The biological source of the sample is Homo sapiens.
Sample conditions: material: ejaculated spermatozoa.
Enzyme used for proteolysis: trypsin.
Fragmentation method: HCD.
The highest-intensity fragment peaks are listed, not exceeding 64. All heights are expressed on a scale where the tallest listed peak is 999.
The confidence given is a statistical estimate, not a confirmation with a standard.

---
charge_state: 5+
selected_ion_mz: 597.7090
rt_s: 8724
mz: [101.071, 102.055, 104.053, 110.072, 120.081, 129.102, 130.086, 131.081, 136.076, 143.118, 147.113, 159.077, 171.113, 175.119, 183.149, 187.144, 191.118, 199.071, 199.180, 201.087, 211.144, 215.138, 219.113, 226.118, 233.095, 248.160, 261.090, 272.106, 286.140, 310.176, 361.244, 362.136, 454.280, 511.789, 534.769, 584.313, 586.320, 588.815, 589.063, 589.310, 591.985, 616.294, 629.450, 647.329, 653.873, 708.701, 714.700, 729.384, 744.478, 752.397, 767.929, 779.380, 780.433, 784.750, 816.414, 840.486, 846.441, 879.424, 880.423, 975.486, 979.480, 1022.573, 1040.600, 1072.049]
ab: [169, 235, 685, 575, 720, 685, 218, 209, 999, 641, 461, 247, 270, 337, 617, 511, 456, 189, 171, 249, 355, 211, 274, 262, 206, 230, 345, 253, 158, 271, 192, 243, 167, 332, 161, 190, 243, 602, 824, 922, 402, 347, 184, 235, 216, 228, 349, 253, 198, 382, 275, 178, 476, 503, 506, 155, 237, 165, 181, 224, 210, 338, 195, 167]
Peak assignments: {"147.113": "y1", "248.160": "y2", "361.244": "y3", "840.486": "y7", "1040.600": "y9", "780.433": "y14^2+", "714.700": "y19^3+", "752.397": "y20^3+", "784.750": "y21^3+", "159.077": "b2", "129.102": "y1-H2O", "130.086": "y1-NH3", "272.106": "b3-H2O", "131.081": "a2", "286.140": "int PTS", "362.136": "int TME", "101.071": "imm(Q)", "102.055": "imm(E)", "104.053": "imm(M)", "110.072": "imm(H)"}
Ranking:
#1 GTMETLPLESQTHPTSPHSLQTHILTK, probable, 90%
Mods: none
Elemental formula: C129H210N36O43S
Monoisotopic mass: 2983.5073 Da
Mass error: +0.4 ppm
Bond coverage: 10 of 26
From protein: Protein SPATA31F1 (SPATA31F1, Q6ZU69)
Location: 864-890
Order taken from the database: G1-T2, M3-L6, E9-H13, P14-H18, S19-L20, Q21-I24